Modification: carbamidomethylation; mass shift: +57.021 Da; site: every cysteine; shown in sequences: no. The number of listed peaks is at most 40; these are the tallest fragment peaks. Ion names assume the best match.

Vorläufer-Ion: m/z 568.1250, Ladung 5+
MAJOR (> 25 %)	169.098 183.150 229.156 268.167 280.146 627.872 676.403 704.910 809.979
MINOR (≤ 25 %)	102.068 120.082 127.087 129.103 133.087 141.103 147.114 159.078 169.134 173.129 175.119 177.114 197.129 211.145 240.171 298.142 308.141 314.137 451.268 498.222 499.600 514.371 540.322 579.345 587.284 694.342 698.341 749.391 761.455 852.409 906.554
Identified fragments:
120.082: imm(F)
141.103: internal PA-CO
159.078: b2
169.098: internal PA
169.134: internal PV-CO
175.119: y1
183.150: internal PI-CO
197.129: internal PV
211.145: internal PI
268.167: internal VPA
314.137: internal PTD
451.268: y12^3
498.222: internal PSPTD
514.371: y4
540.322: y15^3
579.345: y10^2
627.872: y11^2
676.403: y12^2
704.910: y13^2
761.455: y14^2
809.979: y15^2
852.409: b9
Call: ASPSPTDPVVPAVPIGPPPAGFRDILLR [90%]
PTMs: none
Theoretical neutral mass: 2835.5647 Da
Error: +8.4 ppm
Share of listed intensity explained: 64%
Cleavages seen: 10 of 27
Taxon: Homo sapiens
Neutral mass: 2835.589 Da

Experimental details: The material is from Homo sapiens. Sample conditions: method: Q Exactive, LC-MS/MS. Cleavage enzyme: trypsin. Fragmented using HCD.